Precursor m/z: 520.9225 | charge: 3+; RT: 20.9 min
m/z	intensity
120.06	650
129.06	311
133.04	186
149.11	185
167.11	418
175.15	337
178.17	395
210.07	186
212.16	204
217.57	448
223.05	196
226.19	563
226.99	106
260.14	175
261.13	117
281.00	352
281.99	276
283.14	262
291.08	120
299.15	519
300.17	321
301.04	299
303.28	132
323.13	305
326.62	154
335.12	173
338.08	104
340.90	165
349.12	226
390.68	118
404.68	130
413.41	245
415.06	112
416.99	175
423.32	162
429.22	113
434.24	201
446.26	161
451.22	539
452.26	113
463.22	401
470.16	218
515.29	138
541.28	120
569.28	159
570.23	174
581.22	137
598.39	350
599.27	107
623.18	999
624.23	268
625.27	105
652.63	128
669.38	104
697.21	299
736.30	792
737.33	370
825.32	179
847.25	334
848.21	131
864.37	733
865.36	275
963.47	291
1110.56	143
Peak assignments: 175.15 y1; 303.28 y2; 463.22 y3; 623.18 y4; 736.30 y5; 864.37 y6; 963.47 y7; 1110.56 y8; 129.06 b3²⁺; 451.22 b4; 226.19 b4²⁺; 598.39 b5; 349.12 b6²⁺; 825.32 b7; 413.41 b7²⁺; 434.24 b4-NH3; 120.06 immonium F; 452.26 b4 M+1; 599.27 b5 M+1; 624.23 y4 M+1; 737.33 y5 M+1; 865.36 y6 M+1
Suggested sequence: KGAH(cam)FVQLC(cam)C(cam)QR
Match probability: 0.55
Next best: (cam)-KGAHFVQLC(cam)C(cam)QR (prob. 0.25)
These differ only in where the modification sits.
Neutral mass: 1559.746 Da

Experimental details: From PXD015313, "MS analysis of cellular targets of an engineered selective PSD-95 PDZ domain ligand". Sample: Rattus norvegicus. Recorded for this sample: strain: Sprague-Dawley; material: brain lysate pull-down; extract: streptavidin pull-down, in-gel tryptic digest. Proteins were subjected to digestion with trypsin. Spectra were acquired by HCD fragmentation; the instrument was Orbitrap Fusion Lumos. Fragment m/z values are accurate only to about 0.5.